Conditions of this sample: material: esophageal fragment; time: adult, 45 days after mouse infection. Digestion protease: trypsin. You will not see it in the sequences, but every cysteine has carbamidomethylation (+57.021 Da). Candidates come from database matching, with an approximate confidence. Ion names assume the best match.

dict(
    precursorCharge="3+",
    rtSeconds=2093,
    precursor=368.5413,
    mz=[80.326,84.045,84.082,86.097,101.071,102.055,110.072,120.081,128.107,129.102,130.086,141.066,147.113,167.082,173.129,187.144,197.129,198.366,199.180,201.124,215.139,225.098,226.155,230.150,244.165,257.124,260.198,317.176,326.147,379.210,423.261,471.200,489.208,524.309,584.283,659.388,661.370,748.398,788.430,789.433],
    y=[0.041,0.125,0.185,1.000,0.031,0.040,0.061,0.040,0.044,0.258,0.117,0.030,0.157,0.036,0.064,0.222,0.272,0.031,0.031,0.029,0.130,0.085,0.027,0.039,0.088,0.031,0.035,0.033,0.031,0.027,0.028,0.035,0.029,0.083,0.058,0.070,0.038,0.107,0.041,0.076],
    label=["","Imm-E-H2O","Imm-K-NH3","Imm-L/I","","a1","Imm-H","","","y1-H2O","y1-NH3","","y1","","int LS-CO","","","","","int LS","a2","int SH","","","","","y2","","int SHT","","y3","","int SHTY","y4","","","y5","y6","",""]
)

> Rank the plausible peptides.
ELLSHTYIK
How sure: confident, 99%

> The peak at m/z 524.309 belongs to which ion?
Ion y4 is the peak at m/z 524.309: the last 4 residues (TYIK), charge 1+.

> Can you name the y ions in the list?
y1, y2, y3, y4, y5 and y6.

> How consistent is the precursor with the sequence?
The calculated value is m/z 368.5414, and the resulting error is -0.2 ppm.